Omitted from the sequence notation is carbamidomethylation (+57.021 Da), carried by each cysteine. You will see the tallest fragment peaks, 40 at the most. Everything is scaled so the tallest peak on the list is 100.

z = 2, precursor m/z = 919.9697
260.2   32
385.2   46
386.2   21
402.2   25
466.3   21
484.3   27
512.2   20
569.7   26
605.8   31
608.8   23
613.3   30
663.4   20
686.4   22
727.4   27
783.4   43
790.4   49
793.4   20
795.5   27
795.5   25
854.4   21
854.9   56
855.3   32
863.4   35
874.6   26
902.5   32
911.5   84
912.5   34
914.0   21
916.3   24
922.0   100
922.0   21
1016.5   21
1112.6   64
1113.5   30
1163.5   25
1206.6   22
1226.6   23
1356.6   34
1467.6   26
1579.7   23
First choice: GVVEVENPEHNDFLKL
Confidence: 0.90
Could also be: -
Modifications: none
Elemental formula: C82H127N21O27
Calculated monoisotopic mass: 1837.9210 Da
Precursor error: +2.1 ppm
Matched intensity: 30%
Cleavages seen: 6 of 15
Protein match: Septin-2 (SEPTIN2, Q15019)
Location: 261-276
Protein's organism: Homo sapiens
Measured neutral mass: 1837.925 Da
Residues whose order the peaks leave open: G1-E4, P8-L14
Labelled peaks: y2 = 260.2 | y9 = 1112.6 | y10 = 1226.6 | b4 = 385.2 | b5 = 484.3 | b6 = 613.3 | b7 = 727.4 | b14 = 1579.7 | b14++ = 790.4 | b15++ = 854.4 | b5-H2O = 466.3 | y9 M+1 = 1113.5

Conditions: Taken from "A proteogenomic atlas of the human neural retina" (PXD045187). The biological material was derived from Homo sapiens. Sample conditions: material: neural retina; clinical group: healthy (no visual impairment). Protein cleavage by chymotrypsin. These spectra were measured on timsTOF Pro 2. Fragments were measured at unit resolution, so match them within 0.5 m/z.